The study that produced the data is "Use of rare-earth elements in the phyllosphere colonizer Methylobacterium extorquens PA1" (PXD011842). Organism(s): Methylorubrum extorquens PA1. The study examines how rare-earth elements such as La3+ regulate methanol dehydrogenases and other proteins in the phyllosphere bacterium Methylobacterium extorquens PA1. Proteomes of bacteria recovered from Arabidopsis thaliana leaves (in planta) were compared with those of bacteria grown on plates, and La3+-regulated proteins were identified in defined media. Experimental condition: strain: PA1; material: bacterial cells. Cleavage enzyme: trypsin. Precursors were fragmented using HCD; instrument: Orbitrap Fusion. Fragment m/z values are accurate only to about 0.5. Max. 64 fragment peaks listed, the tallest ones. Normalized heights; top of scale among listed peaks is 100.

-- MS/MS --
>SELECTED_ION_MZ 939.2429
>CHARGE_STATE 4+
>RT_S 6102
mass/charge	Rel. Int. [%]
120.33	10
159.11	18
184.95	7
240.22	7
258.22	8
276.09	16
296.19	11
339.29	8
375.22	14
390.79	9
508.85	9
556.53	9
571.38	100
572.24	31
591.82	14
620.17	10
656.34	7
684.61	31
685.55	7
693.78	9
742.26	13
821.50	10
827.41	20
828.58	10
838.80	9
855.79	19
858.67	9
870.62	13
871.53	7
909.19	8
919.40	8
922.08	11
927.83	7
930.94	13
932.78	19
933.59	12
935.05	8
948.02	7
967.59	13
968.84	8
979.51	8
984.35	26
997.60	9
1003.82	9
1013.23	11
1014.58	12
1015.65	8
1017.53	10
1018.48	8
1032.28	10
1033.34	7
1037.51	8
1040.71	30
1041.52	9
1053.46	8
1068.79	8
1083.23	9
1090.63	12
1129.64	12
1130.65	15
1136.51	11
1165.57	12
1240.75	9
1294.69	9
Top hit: QKVSESIEINAPADKVWAIVGNFQDGSWIPVVEK
Probability: 0.90
Molecular formula: C171H265N43O52
Theoretical neutral mass: 3752.9414 Da
Observed mass: 3752.942 Da
Assignments: imm(W) at 159.11, b2-NH3 at 240.22, y2-H2O at 258.22, y2 at 276.09, b3-NH3 at 339.29, y3 at 375.22, y5 at 571.38, b18^3 at 656.34, b13^2 or y6 at 684.61, y7 at 870.62, y7+i at 871.53, parent-H2O^4 at 935.05, b18^2 at 984.35, y9-NH3 or b9-NH3 at 997.60, y9 or b9 at 1014.58, b19^2 at 1040.71, y10 at 1129.64, y20^2 at 1136.51